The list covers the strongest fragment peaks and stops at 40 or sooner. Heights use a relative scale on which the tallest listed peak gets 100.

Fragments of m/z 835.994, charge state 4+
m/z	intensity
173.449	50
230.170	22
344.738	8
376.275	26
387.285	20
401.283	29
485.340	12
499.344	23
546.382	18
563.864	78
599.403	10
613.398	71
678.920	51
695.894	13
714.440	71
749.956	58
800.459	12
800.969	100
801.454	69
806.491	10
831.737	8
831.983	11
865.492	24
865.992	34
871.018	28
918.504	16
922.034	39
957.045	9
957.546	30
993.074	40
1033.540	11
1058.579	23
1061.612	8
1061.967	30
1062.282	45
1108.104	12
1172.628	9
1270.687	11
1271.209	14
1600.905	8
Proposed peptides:
- (tmt)-TK(tmt)IPVEVMAALEPIK(tmt)DNEEAVK(tmt) [99%]
Monoisotopic mass: 3339.9499 Da; Bond coverage: 15 of 21; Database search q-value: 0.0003; Precursor neutral mass: 3339.947 Da; Order not fixed by the main ion series: T1-K2, P4-V5, P13-I14, N17-E19, A20-V21
Ion assignments: 230.17 [whole tag] | 344.74 [b2++] | 376.28 [y1] | 401.28 [b3++] | 499.34 [b5++] | 546.38 [y3] | 563.86 [b6++] | 613.40 [b7++] | 678.92 [b8++] | 695.89 [y8++] | 714.44 [b9++] | 749.96 [b10++] | 800.97 [y10++] | 806.49 [b11++] | 831.74 [precursor-NH3++++] | 831.98 [precursor-NH3++++ isotope] | 865.49 [y11++] | 865.99 [y11++ isotope] | 871.02 [b12++] | 918.50 [y6] | 922.03 [y12++] | 957.55 [y13++] | 993.07 [y14++] | 1033.54 [y7] | 1058.58 [y15++] | 1108.10 [y16++] | 1172.63 [y17++] | 1270.69 [y19++] | 1600.91 [y10]

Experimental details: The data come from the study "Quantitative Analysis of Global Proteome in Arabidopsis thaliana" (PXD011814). Origin (species): Arabidopsis thaliana. Experimental condition: material: seedling. Digestion enzyme: trypsin. Instrument: Q Exactive; fragmentation: HCD.